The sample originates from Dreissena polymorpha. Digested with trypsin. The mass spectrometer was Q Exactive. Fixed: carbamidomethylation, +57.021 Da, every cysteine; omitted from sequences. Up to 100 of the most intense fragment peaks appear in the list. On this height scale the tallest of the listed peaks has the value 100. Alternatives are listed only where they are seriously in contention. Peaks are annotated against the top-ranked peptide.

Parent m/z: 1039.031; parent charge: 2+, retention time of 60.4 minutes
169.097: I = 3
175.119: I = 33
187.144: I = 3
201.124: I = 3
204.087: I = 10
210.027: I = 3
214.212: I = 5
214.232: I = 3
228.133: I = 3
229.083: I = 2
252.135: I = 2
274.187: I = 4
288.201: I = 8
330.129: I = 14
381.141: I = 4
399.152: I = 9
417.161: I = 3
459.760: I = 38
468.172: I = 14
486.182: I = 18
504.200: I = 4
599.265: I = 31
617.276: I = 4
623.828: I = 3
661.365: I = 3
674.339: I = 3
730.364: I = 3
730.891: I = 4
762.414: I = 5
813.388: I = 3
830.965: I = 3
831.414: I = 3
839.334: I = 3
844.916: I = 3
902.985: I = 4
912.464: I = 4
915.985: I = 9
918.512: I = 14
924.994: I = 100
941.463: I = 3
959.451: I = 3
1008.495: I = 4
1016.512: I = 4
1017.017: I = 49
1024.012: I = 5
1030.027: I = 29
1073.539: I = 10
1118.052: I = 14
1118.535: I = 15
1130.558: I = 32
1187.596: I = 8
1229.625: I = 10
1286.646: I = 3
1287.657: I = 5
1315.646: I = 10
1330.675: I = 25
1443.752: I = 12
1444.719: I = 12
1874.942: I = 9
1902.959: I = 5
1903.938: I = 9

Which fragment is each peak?
175.119 -> y1, 274.187 -> y2, 661.365 -> y6, 762.414 -> y7, 918.512 -> y8, 623.828 -> y12^2+, 730.891 -> y14^2+, 830.965 -> y16^2+, 924.994 -> y18^2+, 229.083 -> b2, 330.129 -> b3, 417.161 -> b4, 504.200 -> b5, 617.276 -> b6, 730.364 -> b7, 831.414 -> b8, 1315.646 -> b13, 1902.959 -> b19, 1016.512 -> y9-NH3, 1073.539 -> y10-NH3, 1130.558 -> y11-NH3, 1229.625 -> y12-NH3, 1330.675 -> y13-NH3, 1443.752 -> y14-NH3, 915.985 -> y18-H2O^2+, 399.152 -> b4-H2O, 486.182 -> b5-H2O, 599.265 -> b6-H2O, 813.388 -> b8-H2O, 912.464 -> b9-H2O, 1287.657 -> a13, 1874.942 -> a19, 1030.027 -> precursor-H2O^2+, 201.124 -> int. SL

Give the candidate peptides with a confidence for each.
[Acetyl]-ADTSSLLTVGGDRTTGQTVR, near certain, 99%

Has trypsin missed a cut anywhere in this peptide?
The sequence shows 1: after R13.